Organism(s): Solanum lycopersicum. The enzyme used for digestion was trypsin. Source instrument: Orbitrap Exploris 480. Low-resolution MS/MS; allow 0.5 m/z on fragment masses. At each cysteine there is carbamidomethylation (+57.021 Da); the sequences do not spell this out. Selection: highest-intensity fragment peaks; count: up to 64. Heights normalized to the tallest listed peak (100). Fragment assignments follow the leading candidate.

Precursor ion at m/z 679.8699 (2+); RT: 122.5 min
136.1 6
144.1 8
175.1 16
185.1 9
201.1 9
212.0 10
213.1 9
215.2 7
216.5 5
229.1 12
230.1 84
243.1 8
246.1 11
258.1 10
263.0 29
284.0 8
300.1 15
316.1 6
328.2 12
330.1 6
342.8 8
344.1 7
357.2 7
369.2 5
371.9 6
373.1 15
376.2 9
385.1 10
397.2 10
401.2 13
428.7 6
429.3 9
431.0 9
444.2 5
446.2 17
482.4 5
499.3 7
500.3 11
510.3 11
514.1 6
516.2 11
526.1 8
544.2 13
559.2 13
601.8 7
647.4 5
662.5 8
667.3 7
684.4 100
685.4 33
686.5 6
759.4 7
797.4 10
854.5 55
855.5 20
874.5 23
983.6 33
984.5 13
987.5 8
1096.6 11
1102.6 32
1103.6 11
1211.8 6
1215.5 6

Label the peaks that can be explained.
175.1 is y1, 401.2 is y3, 516.2 is y4, 684.4 is y6, 342.8 is y6^2, 797.4 is y7, 854.5 is y8, 983.6 is y9, 1096.6 is y10, 263.0 is b2, 376.2 is b3, 499.3 is y4-NH3, 667.3 is y6-NH3, 544.2 is b5-H2O, 647.4 is a6, 685.4 is y6 iso1, 855.5 is y8 iso1, 984.5 is y9 iso1

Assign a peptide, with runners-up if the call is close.
1. FDLEGLPADLIR 99%